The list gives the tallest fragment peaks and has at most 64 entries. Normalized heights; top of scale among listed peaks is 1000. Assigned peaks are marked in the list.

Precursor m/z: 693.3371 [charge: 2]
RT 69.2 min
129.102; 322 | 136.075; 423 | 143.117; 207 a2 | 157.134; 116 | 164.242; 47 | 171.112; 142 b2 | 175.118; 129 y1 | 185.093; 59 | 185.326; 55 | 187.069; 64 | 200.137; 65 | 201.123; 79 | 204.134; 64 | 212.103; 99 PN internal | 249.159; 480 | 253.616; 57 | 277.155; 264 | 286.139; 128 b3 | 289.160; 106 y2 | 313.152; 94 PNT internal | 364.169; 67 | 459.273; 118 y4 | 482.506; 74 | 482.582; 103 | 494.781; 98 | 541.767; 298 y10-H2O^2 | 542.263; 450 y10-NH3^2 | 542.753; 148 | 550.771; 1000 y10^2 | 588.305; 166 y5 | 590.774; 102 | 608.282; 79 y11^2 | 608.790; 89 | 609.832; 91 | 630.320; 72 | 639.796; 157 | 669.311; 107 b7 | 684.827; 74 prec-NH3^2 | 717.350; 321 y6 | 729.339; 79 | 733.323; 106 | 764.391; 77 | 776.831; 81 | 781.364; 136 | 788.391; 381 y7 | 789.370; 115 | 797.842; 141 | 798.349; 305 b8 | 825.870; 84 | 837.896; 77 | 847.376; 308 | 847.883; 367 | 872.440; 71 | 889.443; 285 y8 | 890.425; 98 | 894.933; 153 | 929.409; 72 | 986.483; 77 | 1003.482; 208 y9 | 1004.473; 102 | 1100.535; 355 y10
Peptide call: GLDPNTAEEAVNR
Confidence: 0.99
Modified residues: none
Calculated monoisotopic mass: 1384.6583 Da
Mass error: +1.0 ppm
Cleavages seen: 10 of 12
Precursor neutral mass: 1384.660 Da

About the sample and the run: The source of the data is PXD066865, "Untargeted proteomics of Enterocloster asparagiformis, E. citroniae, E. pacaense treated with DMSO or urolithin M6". Experimental condition: material: cell lysate; treatment: vehicle (DMSO); time: 4 h. The proteins had been digested by trypsin. Note that the instrument was Orbitrap Fusion.